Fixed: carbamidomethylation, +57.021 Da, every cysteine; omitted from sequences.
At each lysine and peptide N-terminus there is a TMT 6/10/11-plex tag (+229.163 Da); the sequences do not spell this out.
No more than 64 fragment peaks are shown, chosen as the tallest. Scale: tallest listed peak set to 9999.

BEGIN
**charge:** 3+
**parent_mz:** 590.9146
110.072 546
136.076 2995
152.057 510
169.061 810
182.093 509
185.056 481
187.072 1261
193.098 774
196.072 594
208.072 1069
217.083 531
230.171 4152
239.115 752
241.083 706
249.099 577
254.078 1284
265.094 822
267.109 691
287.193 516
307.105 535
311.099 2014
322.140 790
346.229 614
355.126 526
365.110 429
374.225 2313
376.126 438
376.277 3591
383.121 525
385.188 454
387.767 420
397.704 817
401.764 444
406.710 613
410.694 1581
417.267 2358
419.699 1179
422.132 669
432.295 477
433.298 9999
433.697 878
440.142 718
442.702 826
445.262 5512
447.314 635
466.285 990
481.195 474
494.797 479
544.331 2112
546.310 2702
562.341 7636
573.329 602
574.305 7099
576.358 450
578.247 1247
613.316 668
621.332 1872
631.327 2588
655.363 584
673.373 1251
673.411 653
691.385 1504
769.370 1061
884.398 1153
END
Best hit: GSAEGS[+79.9663]S[+79.9663]DEEGK - 0.99
PTMs: phosphorylation on S6 and phosphorylation on S7; Backbone bonds with an ion: 9 of 11; Taxon: Mus musculus; Order not fixed by the main ion series: S6-D8
Interpreted peaks:
- int(EG-H2O), 169.061
- int(EG), 187.072
- tag ion, 230.171
- b1, 287.193
- a2, 346.229
- b2, 374.225
- y1, 376.277
- a3, 417.267
- y2, 433.298
- b3, 445.262
- y3-H2O, 544.331
- a4, 546.310
- y3, 562.341
- b4, 574.305
- b5-H2O, 613.316
- b5, 631.327
- y4-H2O, 673.373
- y4, 691.385

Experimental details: In terms of species, the sample is from Mus musculus. Recorded for this sample: strain: C57BL/6J; material: pancreatic islets.